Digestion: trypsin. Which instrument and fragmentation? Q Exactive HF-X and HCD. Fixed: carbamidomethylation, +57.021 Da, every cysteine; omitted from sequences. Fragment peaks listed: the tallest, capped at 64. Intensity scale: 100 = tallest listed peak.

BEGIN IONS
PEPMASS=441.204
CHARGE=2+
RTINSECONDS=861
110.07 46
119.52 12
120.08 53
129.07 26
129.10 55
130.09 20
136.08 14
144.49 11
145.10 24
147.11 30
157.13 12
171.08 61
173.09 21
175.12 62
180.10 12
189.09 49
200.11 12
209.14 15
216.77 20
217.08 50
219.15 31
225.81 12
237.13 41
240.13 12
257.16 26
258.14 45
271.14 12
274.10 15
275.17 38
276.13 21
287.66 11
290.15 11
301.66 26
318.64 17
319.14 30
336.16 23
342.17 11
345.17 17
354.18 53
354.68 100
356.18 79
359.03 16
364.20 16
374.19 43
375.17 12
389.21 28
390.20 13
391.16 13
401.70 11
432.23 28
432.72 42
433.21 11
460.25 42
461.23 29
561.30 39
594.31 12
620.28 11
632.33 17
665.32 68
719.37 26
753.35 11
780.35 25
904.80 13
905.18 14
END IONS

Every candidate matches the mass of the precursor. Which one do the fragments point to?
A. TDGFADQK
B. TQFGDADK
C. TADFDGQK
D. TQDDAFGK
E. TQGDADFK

A; TDGFADQK. Totals of matched b and y ions: 8 for A, 3 for B, 4 for C, 2 for D and 2 for E.

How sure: confident
Annotated peaks: 120.08 = imm. F, 129.10 = y_1-H2O, 130.09 = y_1-NH3, 147.11 = y_1, 189.09 = a_2, 217.08 = b_2, 257.16 = y_2-H2O, 258.14 = y_2-NH3, 274.10 = b_3, 275.17 = y_2, 276.13 = int(GFA), 390.20 = y_3, 391.16 = int(DGFA), 461.23 = y_4, 665.32 = y_6, 780.35 = y_7
Another precursor seems to contribute: HVHVESATAVDR, 3+, precursor 440.89. Ions: 175.12 = y_1, 237.13 = b_2, 290.15 = y_2, 374.19 = b_3, 389.21 = y_3, 460.25 = y_4, 561.30 = y_5, 632.33 = y_6, 719.37 = y_7